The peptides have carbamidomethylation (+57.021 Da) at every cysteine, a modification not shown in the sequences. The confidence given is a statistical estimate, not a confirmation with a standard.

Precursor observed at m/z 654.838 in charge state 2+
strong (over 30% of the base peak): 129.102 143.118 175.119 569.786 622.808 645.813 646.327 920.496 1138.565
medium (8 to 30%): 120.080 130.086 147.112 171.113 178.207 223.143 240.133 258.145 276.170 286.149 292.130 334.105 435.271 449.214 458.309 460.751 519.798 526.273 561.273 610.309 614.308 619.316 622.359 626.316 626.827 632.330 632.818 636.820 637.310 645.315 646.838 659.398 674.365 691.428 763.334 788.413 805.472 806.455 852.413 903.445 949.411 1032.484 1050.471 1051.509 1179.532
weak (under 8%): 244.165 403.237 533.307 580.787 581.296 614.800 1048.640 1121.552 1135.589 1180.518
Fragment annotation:
imm. F	120.080
a2	143.118
b2	171.113
y1	175.119
b3-H2O	240.133
b3	258.145
int(KF)	276.170
int(SMD)	334.105
y7(2+)	403.237
y3	435.271
y8(2+)	460.751
y9(2+)	526.273
y10-NH3(2+)	561.273
y10(2+)	569.786
y11-H2O(2+)	610.309
y11(2+)	619.316
parent-NH3(2+)	646.327
y6	691.428
y7	805.472
y8	920.496
y10-NH3	1121.552
y10	1138.565
First choice: AVSMDNGAKFLR - firm, 99%
PTMs: none
Formula: C56H93N17O17S
Intensity explained: 44%
Measured neutral mass: 1307.661 Da

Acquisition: Conditions of this sample: run type: standard. Fragmentation type: HCD. The sample consists of synthetic peptides.